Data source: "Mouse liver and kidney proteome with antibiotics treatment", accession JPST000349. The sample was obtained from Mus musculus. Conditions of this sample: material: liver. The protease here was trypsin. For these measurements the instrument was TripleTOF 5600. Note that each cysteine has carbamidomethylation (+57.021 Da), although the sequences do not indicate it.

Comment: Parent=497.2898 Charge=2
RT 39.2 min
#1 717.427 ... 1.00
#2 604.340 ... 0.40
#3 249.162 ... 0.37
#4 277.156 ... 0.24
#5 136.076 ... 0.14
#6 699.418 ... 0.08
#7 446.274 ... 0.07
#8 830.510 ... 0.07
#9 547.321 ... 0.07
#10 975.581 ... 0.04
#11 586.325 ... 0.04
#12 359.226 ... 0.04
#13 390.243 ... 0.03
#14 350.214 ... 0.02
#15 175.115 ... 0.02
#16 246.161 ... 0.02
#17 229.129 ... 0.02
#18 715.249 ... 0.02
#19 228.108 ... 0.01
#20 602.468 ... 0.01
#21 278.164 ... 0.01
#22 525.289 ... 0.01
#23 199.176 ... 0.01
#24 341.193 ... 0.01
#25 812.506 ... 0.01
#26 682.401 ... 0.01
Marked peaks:
- 717.43: y7
- 604.34: y6
- 249.16: a2
- 277.16: b2
- 136.08: immonium Y
- 699.42: y7-H2O
- 446.27: y4
- 830.51: y8
- 547.32: y5
- 586.33: y6-H2O
- 390.24: b3
- 350.21: y7-H2O^2+
- 246.16: y2
- 229.13: y2-NH3
- 812.51: y8-H2O
Call: YLLGTSLAR (90%)
Mods: none | Theoretical neutral mass: 992.5655 Da | Matched intensity: 93% | Bond coverage: 6 of 8 | Observed mass: 992.565 Da